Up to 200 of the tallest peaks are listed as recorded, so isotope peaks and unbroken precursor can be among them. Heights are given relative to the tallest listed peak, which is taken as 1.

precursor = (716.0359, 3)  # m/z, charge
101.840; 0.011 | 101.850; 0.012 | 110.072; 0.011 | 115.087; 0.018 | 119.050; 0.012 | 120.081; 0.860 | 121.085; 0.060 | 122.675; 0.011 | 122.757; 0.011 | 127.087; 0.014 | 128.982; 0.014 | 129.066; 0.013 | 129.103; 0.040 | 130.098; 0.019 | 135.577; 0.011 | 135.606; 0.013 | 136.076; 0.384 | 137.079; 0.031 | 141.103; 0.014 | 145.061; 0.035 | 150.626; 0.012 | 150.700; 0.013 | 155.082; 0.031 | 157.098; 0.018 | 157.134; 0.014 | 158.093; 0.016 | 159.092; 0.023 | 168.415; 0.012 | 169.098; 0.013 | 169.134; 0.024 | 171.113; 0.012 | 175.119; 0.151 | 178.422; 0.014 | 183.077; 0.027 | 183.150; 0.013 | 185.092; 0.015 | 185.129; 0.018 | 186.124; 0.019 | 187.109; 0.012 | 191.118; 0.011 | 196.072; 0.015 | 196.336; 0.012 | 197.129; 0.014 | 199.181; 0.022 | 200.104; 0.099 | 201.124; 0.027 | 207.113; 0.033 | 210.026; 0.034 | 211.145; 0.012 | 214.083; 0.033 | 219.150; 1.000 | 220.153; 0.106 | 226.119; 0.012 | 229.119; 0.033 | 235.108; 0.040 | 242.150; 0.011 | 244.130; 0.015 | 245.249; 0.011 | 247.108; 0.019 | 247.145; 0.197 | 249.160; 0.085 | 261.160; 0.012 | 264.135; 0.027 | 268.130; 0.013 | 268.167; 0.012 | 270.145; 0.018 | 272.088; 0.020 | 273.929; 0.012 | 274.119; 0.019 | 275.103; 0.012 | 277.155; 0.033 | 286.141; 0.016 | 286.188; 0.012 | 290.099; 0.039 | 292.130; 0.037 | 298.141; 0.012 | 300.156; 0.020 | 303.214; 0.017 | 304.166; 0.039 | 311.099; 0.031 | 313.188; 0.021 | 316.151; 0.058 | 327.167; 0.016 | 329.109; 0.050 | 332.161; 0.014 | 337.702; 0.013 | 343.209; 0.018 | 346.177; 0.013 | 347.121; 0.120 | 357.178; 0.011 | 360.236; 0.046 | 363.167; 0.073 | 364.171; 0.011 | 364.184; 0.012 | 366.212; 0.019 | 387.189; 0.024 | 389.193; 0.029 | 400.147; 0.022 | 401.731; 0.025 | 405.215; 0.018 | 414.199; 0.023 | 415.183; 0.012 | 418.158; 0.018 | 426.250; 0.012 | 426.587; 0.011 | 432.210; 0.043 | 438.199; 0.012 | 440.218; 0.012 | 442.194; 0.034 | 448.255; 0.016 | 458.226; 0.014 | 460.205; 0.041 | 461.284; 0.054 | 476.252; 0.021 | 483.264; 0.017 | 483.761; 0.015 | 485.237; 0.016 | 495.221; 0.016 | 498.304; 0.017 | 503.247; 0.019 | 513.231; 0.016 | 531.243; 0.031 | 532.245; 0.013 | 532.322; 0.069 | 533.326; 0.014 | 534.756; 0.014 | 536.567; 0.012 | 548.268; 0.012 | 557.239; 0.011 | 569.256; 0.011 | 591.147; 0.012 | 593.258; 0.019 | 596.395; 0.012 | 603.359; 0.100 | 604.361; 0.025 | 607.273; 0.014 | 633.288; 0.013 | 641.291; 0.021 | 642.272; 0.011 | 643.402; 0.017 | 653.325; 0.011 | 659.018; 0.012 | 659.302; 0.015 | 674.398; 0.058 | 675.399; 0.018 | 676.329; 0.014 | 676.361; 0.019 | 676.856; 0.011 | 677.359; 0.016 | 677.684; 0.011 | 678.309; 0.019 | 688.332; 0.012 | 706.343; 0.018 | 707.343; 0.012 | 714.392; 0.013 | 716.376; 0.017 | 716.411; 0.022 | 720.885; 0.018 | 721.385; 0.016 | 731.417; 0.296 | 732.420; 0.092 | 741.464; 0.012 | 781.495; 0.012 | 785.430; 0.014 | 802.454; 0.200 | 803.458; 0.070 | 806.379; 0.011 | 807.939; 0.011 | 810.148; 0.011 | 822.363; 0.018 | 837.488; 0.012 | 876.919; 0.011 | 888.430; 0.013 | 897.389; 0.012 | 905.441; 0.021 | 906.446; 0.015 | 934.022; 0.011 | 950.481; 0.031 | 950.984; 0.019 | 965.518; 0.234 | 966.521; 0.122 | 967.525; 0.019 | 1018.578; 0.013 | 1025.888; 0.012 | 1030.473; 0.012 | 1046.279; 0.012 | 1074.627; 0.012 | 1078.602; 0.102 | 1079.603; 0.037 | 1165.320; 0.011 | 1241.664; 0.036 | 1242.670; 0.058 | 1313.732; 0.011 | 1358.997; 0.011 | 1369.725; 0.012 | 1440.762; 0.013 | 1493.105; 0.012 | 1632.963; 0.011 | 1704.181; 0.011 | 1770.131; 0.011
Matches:
  FVGSSDIAQYIYAGAAATGKR (prob. 99%)
Intensity explained: 76%; Measured neutral mass: 2145.086 Da; Specificity: one end was not made by the enzyme
Fragment matches: 120.081 = immonium F; 121.085 = immonium F+i; 129.066 = internal AG; 129.103 = internal VG-CO; 136.076 = immonium Y; 137.079 = immonium Y+i; 145.061 = internal GS; 157.098 = internal VG; 157.134 = internal IA-CO; 158.093 = y1-NH3; 175.119 = y1; 185.129 = internal IA; 186.124 = internal GK; 200.104 = internal AQ; 201.124 = internal DI-CO; 207.113 = internal YA-CO; 219.150 = a2; 220.153 = a2+i; 226.119 = internal VGS-H2O; 229.119 = internal DI; 235.108 = internal YA; 244.130 = internal VGS; 247.145 = b2; 249.160 = internal YI-CO; 264.135 = internal QY-CO; 272.088 = internal SSD-H2O; 277.155 = internal YI; 286.188 = y2-NH3; 290.099 = internal SSD; 292.130 = internal QY; 298.141 = internal SDI-H2O; 300.156 = internal DIA; 303.214 = y2; 304.166 = b3; 313.188 = internal IAQ; 316.151 = internal SDI; 337.702 = y7(2+); 343.209 = y3-NH3; 347.121 = internal GSSD; 360.236 = y3; 363.167 = internal AQY; 364.171 = internal AQY+i; 366.212 = y8(2+); 387.189 = internal SDIA; 401.731 = y9(2+); 405.215 = internal QYI; 440.218 = internal YIY; 461.284 = y4; 476.252 = internal IAQY; 483.264 = y10(2+); 483.761 = y10(2+)+i; 532.322 = y5; 533.326 = y5+i; 593.258 = b6; 603.359 = y6; 604.361 = y6+i; 674.398 = y7; 675.399 = y7+i; 676.361 = y13-H2O(2+); 688.332 = b7-H2O; 706.343 = b7; 707.343 = b7+i; 714.392 = y8-NH3; 720.885 = y14(2+); 721.385 = y14(2+)+i; 731.417 = y8; 732.420 = y8+i; 785.430 = y9-NH3; 802.454 = y9; 803.458 = y9+i; 905.441 = b9; 906.446 = b9+i; 950.481 = y19(2+); 950.984 = y19(2+)+i; 965.518 = y10; 966.521 = y10+i; 967.525 = y10+2i; 1078.602 = y11; 1079.603 = y11+i; 1241.664 = y12; 1369.725 = y13; 1440.762 = y14

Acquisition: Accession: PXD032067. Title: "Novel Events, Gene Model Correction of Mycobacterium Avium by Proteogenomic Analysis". Sampled organism(s): Mycobacterium avium 104. The peptides come from proteins digested with trypsin. The instrument in this experiment was Orbitrap Fusion.